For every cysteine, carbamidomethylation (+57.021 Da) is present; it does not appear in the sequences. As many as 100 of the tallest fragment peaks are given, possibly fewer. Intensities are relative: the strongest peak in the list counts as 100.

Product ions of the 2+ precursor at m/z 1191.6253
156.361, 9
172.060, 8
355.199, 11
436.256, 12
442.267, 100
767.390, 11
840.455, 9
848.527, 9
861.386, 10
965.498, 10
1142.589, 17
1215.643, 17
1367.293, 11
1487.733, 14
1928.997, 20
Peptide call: VPGSLPTDAESIFEEGVVIPPTK
Estimated probability: 0.60
Observed mass: 2381.236 Da
Interpreted peaks:
- 442.267: y4
- 1215.643: y11
- 1928.997: y18
- 767.390: b8
- 436.256: b5-H2O
- 355.199: int. PGSL

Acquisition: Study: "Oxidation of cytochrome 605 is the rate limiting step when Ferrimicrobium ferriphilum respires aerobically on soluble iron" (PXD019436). The origin of the sample is Ferrimicrobium acidiphilum DSM 19497. Experimental condition: strain: DSM 19497; material: cells. Proteins were digested with trypsin. Spectra were acquired by HCD fragmentation; the instrument was Orbitrap Fusion.